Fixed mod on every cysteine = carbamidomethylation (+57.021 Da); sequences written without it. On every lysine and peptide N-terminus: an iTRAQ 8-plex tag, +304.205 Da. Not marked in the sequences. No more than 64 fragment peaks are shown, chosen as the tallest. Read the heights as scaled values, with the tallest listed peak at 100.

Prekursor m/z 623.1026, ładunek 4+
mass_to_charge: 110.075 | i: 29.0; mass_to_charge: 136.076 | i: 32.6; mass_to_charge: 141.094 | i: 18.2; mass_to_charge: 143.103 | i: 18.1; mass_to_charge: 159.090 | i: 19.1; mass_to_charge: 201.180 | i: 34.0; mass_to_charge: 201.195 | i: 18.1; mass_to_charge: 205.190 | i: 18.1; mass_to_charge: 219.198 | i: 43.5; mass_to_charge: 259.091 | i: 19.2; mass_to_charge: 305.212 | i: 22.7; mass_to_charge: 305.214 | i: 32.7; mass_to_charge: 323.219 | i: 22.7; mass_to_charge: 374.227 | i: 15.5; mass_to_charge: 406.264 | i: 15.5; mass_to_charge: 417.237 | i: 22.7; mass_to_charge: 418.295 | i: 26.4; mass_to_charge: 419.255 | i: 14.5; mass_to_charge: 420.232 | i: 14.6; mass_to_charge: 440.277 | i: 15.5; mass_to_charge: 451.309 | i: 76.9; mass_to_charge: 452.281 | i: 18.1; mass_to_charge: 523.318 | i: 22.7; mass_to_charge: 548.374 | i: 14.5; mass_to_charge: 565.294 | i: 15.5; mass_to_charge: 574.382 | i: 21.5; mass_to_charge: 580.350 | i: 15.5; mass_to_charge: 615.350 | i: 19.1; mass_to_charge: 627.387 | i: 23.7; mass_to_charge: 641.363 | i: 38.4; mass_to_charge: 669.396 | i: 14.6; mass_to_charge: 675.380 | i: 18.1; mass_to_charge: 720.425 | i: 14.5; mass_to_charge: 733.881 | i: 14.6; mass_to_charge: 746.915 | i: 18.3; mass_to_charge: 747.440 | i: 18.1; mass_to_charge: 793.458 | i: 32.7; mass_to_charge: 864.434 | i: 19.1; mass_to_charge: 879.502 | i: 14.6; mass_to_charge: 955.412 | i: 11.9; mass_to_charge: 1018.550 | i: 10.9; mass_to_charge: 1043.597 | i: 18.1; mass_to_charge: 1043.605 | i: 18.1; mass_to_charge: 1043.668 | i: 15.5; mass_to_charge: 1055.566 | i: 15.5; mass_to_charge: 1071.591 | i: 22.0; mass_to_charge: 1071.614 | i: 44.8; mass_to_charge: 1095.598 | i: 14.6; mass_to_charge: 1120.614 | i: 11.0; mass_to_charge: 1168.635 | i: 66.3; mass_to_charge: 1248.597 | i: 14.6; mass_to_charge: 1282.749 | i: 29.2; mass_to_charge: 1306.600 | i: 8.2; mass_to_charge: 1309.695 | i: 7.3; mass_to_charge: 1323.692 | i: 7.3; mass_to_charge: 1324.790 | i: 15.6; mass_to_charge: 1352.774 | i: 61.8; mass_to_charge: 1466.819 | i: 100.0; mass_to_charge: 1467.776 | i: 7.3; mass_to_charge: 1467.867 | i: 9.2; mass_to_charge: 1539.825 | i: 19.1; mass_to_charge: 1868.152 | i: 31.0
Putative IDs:
* NVRPNWPLANMVDNLK	confident
Modified residues: only the fixed ones
Calculated mass: 2488.3834 Da
Precursor mass error: -0.8 ppm
Backbone bonds with an ion: 8 of 15
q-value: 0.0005
Protein's organism: Felis catus
Order not shown by the fragments: V2-W6, M11-V12, D13-L15
What each peak is:
mass_to_charge: 110.075 | i: 29.0 | assignment: ?; mass_to_charge: 136.076 | i: 32.6 | assignment: ?; mass_to_charge: 141.094 | i: 18.2 | assignment: ?; mass_to_charge: 143.103 | i: 18.1 | assignment: ?; mass_to_charge: 159.090 | i: 19.1 | assignment: W immonium; mass_to_charge: 201.180 | i: 34.0 | assignment: ?; mass_to_charge: 201.195 | i: 18.1 | assignment: ?; mass_to_charge: 205.190 | i: 18.1 | assignment: ?; mass_to_charge: 219.198 | i: 43.5 | assignment: ?; mass_to_charge: 259.091 | i: 19.2 | assignment: ?; mass_to_charge: 305.212 | i: 22.7 | assignment: cleaved tag; mass_to_charge: 305.214 | i: 32.7 | assignment: ?; mass_to_charge: 323.219 | i: 22.7 | assignment: ?; mass_to_charge: 374.227 | i: 15.5 | assignment: ?; mass_to_charge: 406.264 | i: 15.5 | assignment: ?; mass_to_charge: 417.237 | i: 22.7 | assignment: ?; mass_to_charge: 418.295 | i: 26.4 | assignment: ?; mass_to_charge: 419.255 | i: 14.5 | assignment: b1; mass_to_charge: 420.232 | i: 14.6 | assignment: ?; mass_to_charge: 440.277 | i: 15.5 | assignment: ?; mass_to_charge: 451.309 | i: 76.9 | assignment: y1; mass_to_charge: 452.281 | i: 18.1 | assignment: ?; mass_to_charge: 523.318 | i: 22.7 | assignment: ?; mass_to_charge: 548.374 | i: 14.5 | assignment: ?; mass_to_charge: 565.294 | i: 15.5 | assignment: ?; mass_to_charge: 574.382 | i: 21.5 | assignment: ?; mass_to_charge: 580.350 | i: 15.5 | assignment: ?; mass_to_charge: 615.350 | i: 19.1 | assignment: ?; mass_to_charge: 627.387 | i: 23.7 | assignment: ?; mass_to_charge: 641.363 | i: 38.4 | assignment: b8^2; mass_to_charge: 669.396 | i: 14.6 | assignment: ?; mass_to_charge: 675.380 | i: 18.1 | assignment: ?; mass_to_charge: 720.425 | i: 14.5 | assignment: ?; mass_to_charge: 733.881 | i: 14.6 | assignment: ?; mass_to_charge: 746.915 | i: 18.3 | assignment: ?; mass_to_charge: 747.440 | i: 18.1 | assignment: ?; mass_to_charge: 793.458 | i: 32.7 | assignment: y4; mass_to_charge: 864.434 | i: 19.1 | assignment: ?; mass_to_charge: 879.502 | i: 14.6 | assignment: ?; mass_to_charge: 955.412 | i: 11.9 | assignment: ?; mass_to_charge: 1018.550 | i: 10.9 | assignment: ?; mass_to_charge: 1043.597 | i: 18.1 | assignment: a6; mass_to_charge: 1043.605 | i: 18.1 | assignment: ?; mass_to_charge: 1043.668 | i: 15.5 | assignment: ?; mass_to_charge: 1055.566 | i: 15.5 | assignment: ?; mass_to_charge: 1071.591 | i: 22.0 | assignment: b6; mass_to_charge: 1071.614 | i: 44.8 | assignment: ?; mass_to_charge: 1095.598 | i: 14.6 | assignment: ?; mass_to_charge: 1120.614 | i: 11.0 | assignment: y7-NH3; mass_to_charge: 1168.635 | i: 66.3 | assignment: b7; mass_to_charge: 1248.597 | i: 14.6 | assignment: ?; mass_to_charge: 1282.749 | i: 29.2 | assignment: ?; mass_to_charge: 1306.600 | i: 8.2 | assignment: ?; mass_to_charge: 1309.695 | i: 7.3 | assignment: ?; mass_to_charge: 1323.692 | i: 7.3 | assignment: ?; mass_to_charge: 1324.790 | i: 15.6 | assignment: ?; mass_to_charge: 1352.774 | i: 61.8 | assignment: b9; mass_to_charge: 1466.819 | i: 100.0 | assignment: b10; mass_to_charge: 1467.776 | i: 7.3 | assignment: ?; mass_to_charge: 1467.867 | i: 9.2 | assignment: ?; mass_to_charge: 1539.825 | i: 19.1 | assignment: ?; mass_to_charge: 1868.152 | i: 31.0 | assignment: ?

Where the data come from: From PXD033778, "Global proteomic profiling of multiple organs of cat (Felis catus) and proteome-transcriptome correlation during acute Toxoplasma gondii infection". This one is from Felis catus. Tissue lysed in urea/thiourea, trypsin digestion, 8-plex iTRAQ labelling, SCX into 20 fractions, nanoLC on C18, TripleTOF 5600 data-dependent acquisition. The sample: time: 7 days post-infection. The proteins had been digested by trypsin. The mass spectrometer used for acquisition was TripleTOF 5600.